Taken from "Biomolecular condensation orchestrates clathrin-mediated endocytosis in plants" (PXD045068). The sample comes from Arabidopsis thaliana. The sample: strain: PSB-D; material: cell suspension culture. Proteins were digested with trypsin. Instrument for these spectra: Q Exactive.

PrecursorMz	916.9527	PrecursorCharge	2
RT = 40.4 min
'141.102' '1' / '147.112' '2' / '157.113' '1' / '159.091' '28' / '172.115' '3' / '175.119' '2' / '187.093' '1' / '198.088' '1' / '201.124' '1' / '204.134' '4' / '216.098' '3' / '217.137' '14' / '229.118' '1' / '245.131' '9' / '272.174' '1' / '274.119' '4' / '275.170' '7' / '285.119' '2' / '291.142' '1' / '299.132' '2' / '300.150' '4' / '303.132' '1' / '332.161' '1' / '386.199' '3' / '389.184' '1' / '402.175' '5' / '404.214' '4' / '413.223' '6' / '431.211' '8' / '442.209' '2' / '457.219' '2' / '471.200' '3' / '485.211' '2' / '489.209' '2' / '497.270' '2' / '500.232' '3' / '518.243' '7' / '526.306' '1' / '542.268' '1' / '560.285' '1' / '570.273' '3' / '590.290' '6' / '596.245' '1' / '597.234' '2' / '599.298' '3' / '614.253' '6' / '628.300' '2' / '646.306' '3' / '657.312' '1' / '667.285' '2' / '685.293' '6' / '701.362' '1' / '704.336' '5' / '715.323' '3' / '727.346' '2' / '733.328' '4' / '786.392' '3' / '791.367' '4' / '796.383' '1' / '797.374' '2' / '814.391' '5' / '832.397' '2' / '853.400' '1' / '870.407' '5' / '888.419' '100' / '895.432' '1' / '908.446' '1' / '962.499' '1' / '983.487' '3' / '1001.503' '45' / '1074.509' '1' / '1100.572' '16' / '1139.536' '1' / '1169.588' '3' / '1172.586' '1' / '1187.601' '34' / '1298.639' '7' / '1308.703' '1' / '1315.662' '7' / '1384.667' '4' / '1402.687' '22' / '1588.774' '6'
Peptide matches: {"MIWSQSVLPSNWEAGK": "near certain"}
Modifications: none
Chemical formula: C83H125N21O24S
Theoretical neutral mass: 1831.8927 Da
Precursor mass error: -1.0 ppm
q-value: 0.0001
Measured neutral mass: 1831.891 Da
Stretches of unproven order: M1-I2
Fragment ions: y8 at 888.419, y9 at 1001.503, y11 at 1187.601, Imm-W at 159.091, y13 at 1402.687, y10 at 1100.572, a2 at 217.137, b2 at 245.131, b3 at 431.211, y12 at 1315.662, b4 at 518.243, y12-NH3 at 1298.639, y3 at 275.170, int. PSNWE at 614.253, y14 at 1588.774, int. PSNWEA at 685.293, y5 at 590.290, b7-H2O at 814.391, y8-H2O at 870.407, y6 at 704.336, int. WSQ at 402.175, y4 at 404.214, int. WS at 274.119, b6 at 733.328, y2 at 204.134, y7 at 791.367, b5 at 646.306, y9-H2O at 983.487, y11-H2O at 1169.588, b6-H2O at 715.323, y4-H2O at 386.199, int. SQ at 216.098, b4-H2O at 500.232, b7 at 832.397, int. PSN at 299.132, int. SQS-H2O at 285.119, int. WSQS at 489.209, y1 at 147.112, int. PSNW at 485.211, precursor-NH3++ at 908.446, int. SQ-H2O at 198.088, int. SQS at 303.132